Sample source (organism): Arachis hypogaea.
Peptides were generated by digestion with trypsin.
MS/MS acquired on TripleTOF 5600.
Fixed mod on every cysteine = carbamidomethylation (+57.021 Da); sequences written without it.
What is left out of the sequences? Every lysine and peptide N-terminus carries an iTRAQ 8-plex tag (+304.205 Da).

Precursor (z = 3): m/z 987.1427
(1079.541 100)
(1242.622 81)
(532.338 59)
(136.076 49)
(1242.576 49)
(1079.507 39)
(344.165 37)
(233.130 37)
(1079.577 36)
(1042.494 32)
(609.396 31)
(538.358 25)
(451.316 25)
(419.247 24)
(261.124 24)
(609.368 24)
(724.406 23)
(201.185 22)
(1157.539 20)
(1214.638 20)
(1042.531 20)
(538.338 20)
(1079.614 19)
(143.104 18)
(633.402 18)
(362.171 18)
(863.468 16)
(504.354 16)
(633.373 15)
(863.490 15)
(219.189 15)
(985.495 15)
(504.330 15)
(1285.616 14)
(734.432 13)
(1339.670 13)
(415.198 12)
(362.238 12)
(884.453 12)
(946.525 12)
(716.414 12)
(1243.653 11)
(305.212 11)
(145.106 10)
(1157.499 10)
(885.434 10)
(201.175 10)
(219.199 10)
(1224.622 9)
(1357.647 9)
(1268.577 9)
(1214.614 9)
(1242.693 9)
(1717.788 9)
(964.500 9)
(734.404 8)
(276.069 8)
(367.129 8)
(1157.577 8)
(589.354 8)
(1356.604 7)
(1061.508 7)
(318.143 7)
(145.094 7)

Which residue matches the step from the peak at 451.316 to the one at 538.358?
Gap of 87.042 observed, consistent with residue mass 87.032 for serine (S).

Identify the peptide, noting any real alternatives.
GGITTETDYPYTAQDGTCDASK
Confidence: 0.99

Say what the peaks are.
136.076: Imm-Y
233.130: internal YP-CO
261.124: internal YP
305.212: intact tag
362.171: internal PYT
362.238: b1
419.247: b2
451.316: y1
504.354: a3
532.338: b3
538.358: y2
609.396: y3
716.414: b5-H2O
724.406: y4
734.432: b5
863.468: b6
884.453: y5
946.525: b7-H2O
985.495: y6
1042.531: y7
1079.541: b8
1157.539: y8
1214.614: a9
1224.622: b9-H2O
1242.622: b9
1268.577: y9-NH3
1285.616: y9
1339.670: b10
1717.788: y13

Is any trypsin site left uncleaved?
Zero.

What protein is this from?
Vignain (Ahy_A01g002536, A0A445EQV5), residues 205 to 226 (not unique: other genes encoding it, 1).